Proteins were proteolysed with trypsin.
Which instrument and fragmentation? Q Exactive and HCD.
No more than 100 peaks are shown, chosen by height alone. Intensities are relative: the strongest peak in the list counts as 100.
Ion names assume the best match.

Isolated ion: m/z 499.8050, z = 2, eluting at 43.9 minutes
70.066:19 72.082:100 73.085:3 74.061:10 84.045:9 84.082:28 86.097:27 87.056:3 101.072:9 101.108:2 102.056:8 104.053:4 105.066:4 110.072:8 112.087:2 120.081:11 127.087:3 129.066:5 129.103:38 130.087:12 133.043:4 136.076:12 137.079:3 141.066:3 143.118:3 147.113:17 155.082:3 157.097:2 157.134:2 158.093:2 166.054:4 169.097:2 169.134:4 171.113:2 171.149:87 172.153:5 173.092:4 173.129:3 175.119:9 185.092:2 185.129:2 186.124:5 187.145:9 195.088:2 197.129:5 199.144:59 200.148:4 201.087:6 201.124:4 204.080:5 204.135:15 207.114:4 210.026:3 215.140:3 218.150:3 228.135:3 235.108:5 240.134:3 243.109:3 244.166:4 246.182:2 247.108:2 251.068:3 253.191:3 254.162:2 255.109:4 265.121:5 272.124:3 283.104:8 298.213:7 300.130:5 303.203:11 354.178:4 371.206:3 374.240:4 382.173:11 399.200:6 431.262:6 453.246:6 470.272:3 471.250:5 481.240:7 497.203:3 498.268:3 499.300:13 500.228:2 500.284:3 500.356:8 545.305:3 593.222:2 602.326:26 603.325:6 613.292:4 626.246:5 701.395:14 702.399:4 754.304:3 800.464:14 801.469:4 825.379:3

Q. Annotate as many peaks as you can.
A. 147.11 y1, 204.14 y2, 303.20 y3, 374.24 y4, 431.26 y5, 545.31 y6, 602.33 y7, 701.40 y8, 800.46 y9, 199.14 b2, 298.21 b3, 129.10 y1-H2O, 130.09 y1-NH3, 186.12 y2-H2O, 171.15 a2, 101.07 internal-GA-CO, 129.07 internal-GA, 143.12 internal-AV-CO, 157.10 internal-VG, 171.11 internal-AV, 228.14 internal-GAV, 243.11 internal-NGA, 300.13 internal-GNGA, 72.08 Imm-V, 84.08 Imm-K-NH3, 87.06 Imm-N, 101.11 Imm-K, 73.09 Imm-V iso1, 172.15 a2 iso1, 200.15 b2 iso1, 603.33 y7 iso1, 702.40 y8 iso1, 801.47 y9 iso1

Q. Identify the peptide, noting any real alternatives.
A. VVVVGNGAVGK
Estimated confidence: very high, 99%

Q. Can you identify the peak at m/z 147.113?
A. The identity of the m/z 147.113 peak is y1: the last residue (K), charge 1+.

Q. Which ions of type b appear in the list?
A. b2 and b3.

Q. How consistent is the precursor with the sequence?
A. We calculate m/z 499.8033, so the error is +3.4 ppm.